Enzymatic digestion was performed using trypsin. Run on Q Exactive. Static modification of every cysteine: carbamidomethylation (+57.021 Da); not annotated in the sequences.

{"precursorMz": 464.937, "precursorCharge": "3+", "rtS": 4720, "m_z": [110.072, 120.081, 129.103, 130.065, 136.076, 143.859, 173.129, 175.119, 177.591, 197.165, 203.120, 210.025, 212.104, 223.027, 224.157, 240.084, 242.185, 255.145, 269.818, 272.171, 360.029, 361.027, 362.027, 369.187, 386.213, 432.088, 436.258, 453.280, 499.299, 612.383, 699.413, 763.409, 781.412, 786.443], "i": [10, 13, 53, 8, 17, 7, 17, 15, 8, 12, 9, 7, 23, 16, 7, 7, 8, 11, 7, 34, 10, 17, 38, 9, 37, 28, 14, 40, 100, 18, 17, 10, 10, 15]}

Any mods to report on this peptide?
No, there is none to report.

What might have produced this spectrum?
KLPNPGSSLLNPR (confidence 0.99)

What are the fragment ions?
499.299 = y4, 453.280 = b4, 386.213 = y3, 272.171 = y2, 212.104 = int. PN, 612.383 = y5, 699.413 = y6, 175.119 = y1, 786.443 = y7, 436.258 = b4-NH3, 255.145 = y2-NH3, 781.412 = b8, 763.409 = b8-H2O, 369.187 = y3-NH3, 242.185 = b2

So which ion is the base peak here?
The peak at m/z 499.299 is assigned to y4, which represents the last 4 residues (LNPR), charge 1+.

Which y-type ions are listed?
y1, y2, y3, y4, y5, y6 and y7.